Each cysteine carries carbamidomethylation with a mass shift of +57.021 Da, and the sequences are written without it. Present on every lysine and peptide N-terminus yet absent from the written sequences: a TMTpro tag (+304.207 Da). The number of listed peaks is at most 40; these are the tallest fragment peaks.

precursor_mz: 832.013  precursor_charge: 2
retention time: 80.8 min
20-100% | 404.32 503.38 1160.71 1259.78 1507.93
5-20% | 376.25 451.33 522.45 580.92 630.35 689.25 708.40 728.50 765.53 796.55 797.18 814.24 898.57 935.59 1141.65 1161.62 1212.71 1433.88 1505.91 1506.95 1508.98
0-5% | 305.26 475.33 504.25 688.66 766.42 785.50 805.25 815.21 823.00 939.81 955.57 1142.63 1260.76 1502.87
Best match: VVPQGLGWAK (prob. 99%)
Modifications: only the fixed ones | Chemical formula: C66[13C]14H129N15[15N]4O18 | Theoretical neutral mass: 1662.0114 Da | Bond coverage: 8 of 9
Fragment matches:
m/z 1160.71: y8
m/z 503.38: b2
m/z 404.32: b1
m/z 1259.78: y9
m/z 765.53: y4
m/z 1161.62: y8 isotope
m/z 935.59: y6
m/z 1212.71: b9
m/z 451.33: y1
m/z 522.45: y2
m/z 898.57: b6
m/z 1141.65: b8
m/z 376.25: a1
m/z 728.50: b4
m/z 708.40: y3
m/z 630.35: y9(2+)
m/z 580.92: y8(2+)
m/z 1260.76: y9 isotope
m/z 823.00: p-H2O(2+)
m/z 1142.63: b8 isotope
m/z 955.57: b7
m/z 504.25: b2 isotope
m/z 475.33: a2
m/z 785.50: b5
m/z 766.42: y4 isotope

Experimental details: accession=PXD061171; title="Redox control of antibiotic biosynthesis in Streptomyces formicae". The sample was prepared from Streptomyces formicae. Sample details: material: whole-cell biomass; medium: SFM agar; time: 5 days growth. For digestion, trypsin was used. Run on Orbitrap Eclipse, fragmented with CID. MS2 resolution: low (0.5 m/z tolerance).